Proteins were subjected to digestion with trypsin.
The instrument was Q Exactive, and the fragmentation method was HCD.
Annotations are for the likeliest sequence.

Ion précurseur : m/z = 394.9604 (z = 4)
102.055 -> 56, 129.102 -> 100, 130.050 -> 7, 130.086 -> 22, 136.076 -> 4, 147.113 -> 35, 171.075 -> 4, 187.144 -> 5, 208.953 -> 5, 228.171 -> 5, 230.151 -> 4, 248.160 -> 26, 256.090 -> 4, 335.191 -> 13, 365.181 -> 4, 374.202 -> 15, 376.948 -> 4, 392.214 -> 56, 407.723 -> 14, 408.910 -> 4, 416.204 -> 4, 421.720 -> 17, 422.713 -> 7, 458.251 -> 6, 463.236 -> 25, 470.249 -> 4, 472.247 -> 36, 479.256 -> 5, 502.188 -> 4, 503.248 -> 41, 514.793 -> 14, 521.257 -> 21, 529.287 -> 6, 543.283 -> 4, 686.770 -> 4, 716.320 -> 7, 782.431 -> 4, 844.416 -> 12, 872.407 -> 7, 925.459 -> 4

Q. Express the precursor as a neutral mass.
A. 1575.812 Da = 4 × (m/z − 1.00728).

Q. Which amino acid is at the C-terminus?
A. That is lysine (K).

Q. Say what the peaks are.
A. 102.055 = imm(E), 129.102 = y1-H2O, 130.086 = y1-NH3, 147.113 = y1, 228.171 = b2, 230.151 = y2-H2O, 248.160 = y2, 335.191 = y3, 365.181 = b6^2, 374.202 = y4-H2O, 392.214 = y4, 421.720 = b7^2, 463.236 = b8-H2O^2, 472.247 = b8^2, 502.188 = int. DDDR, 503.248 = y5-H2O, 521.257 = y5

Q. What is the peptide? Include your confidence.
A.
* VKDDDRITLEGSTK: 99%

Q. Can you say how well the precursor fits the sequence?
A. Theory gives m/z 394.9599; the error is then +1.3 ppm.

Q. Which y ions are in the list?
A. y1, y2, y3, y4 and y5.

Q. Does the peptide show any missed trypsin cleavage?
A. 2, namely after K2 and R6.